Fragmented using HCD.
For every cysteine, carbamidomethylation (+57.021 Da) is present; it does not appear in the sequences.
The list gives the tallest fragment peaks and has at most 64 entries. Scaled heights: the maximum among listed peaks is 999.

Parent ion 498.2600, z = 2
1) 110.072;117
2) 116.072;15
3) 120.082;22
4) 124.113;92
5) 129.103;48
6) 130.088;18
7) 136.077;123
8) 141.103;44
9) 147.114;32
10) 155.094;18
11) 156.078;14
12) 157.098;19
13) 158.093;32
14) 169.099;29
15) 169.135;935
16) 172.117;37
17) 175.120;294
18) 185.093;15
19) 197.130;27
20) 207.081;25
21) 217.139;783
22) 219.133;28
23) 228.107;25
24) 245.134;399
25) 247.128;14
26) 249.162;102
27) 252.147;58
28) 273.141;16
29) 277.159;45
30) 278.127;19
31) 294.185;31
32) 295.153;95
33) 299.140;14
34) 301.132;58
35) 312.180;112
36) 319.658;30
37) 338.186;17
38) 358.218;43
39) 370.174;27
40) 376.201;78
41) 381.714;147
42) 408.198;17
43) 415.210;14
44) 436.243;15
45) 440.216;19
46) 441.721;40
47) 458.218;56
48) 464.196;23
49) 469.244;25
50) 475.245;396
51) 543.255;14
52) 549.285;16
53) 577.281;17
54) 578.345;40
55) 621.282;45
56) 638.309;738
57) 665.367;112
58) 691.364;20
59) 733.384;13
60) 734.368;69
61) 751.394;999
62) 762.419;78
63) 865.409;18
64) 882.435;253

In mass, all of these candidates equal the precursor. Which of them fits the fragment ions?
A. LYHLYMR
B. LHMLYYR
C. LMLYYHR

C fits best.

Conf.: good, 90%
Interpreted peaks: 175.120 -> y_1, 312.180 -> y_2, 475.245 -> y_3, 638.309 -> y_4, 319.658 -> y_4++, 751.394 -> y_5, 376.201 -> y_5++, 882.435 -> y_6, 441.721 -> y_6++, 245.134 -> b_2, 358.218 -> b_3, 158.093 -> y_1-NH3, 295.153 -> y_2-NH3, 458.218 -> y_3-NH3, 621.282 -> y_4-NH3, 734.368 -> y_5-NH3, 865.409 -> y_6-NH3, 217.139 -> a_2, 249.162 -> internal-LY-CO, 277.159 -> internal-LY, 301.132 -> internal-YH, 408.198 -> internal-MLY, 464.196 -> internal-YYH, 577.281 -> internal-LYYH, 110.072 -> Imm-H, 136.077 -> Imm-Y